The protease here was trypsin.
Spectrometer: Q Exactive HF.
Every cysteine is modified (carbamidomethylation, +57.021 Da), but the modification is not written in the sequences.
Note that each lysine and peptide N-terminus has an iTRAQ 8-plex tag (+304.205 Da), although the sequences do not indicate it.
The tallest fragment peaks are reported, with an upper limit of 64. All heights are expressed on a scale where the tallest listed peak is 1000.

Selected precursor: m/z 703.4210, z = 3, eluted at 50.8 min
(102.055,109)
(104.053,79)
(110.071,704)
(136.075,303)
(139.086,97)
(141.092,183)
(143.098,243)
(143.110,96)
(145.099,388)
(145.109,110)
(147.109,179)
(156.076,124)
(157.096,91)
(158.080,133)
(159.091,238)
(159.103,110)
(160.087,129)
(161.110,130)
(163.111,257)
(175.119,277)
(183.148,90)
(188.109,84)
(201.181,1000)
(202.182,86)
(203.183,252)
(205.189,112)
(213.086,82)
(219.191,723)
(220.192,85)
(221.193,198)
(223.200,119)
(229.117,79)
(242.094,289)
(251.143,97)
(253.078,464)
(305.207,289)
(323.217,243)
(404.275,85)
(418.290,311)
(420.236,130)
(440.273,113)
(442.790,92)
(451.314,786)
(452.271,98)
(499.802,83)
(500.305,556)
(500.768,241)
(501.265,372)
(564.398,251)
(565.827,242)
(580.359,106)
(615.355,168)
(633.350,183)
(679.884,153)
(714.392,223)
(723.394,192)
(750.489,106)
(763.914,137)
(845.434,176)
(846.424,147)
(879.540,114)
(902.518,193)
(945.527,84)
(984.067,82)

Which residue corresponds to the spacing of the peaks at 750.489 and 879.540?
The step is 129.051; glutamate (E) has residue mass 129.043 and matches it.

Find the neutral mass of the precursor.
In daltons, 2107.241, from (m/z − 1.00728) × 3.

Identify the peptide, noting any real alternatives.
FKDMVESVIK (prob. 99%)

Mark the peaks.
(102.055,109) imm(E)
(104.053,79) imm(M)
(110.071,704) ?
(136.075,303) ?
(139.086,97) ?
(141.092,183) ?
(143.098,243) ?
(143.110,96) ?
(145.099,388) ?
(145.109,110) ?
(147.109,179) ?
(156.076,124) ?
(157.096,91) ?
(158.080,133) ?
(159.091,238) ?
(159.103,110) ?
(160.087,129) ?
(161.110,130) ?
(163.111,257) ?
(175.119,277) ?
(183.148,90) ?
(188.109,84) ?
(201.181,1000) ?
(202.182,86) ?
(203.183,252) ?
(205.189,112) ?
(213.086,82) ?
(219.191,723) ?
(220.192,85) ?
(221.193,198) ?
(223.200,119) ?
(229.117,79) ?
(242.094,289) ?
(251.143,97) ?
(253.078,464) ?
(305.207,289) ?
(323.217,243) ?
(404.275,85) ?
(418.290,311) ?
(420.236,130) ?
(440.273,113) y5^2
(442.790,92) b2^2
(451.314,786) y1
(452.271,98) ?
(499.802,83) ?
(500.305,556) b3^2
(500.768,241) ?
(501.265,372) ?
(564.398,251) y2
(565.827,242) b4^2
(580.359,106) ?
(615.355,168) b5^2
(633.350,183) ?
(679.884,153) b6^2
(714.392,223) b7-H2O^2
(723.394,192) b7^2
(750.489,106) y4
(763.914,137) ?
(845.434,176) ?
(846.424,147) ?
(879.540,114) y5
(902.518,193) ?
(945.527,84) ?
(984.067,82) ?

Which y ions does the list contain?
y1, y2, y4 and y5.

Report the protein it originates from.
Thioredoxin domain-containing protein (C7M84_000781, A0A3R7MFR1), residues 273 to 282.

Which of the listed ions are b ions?
b2, b3, b4, b5, b6 and b7.

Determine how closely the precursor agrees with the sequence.
The calculated value is m/z 703.4233, and the resulting error is -3.2 ppm.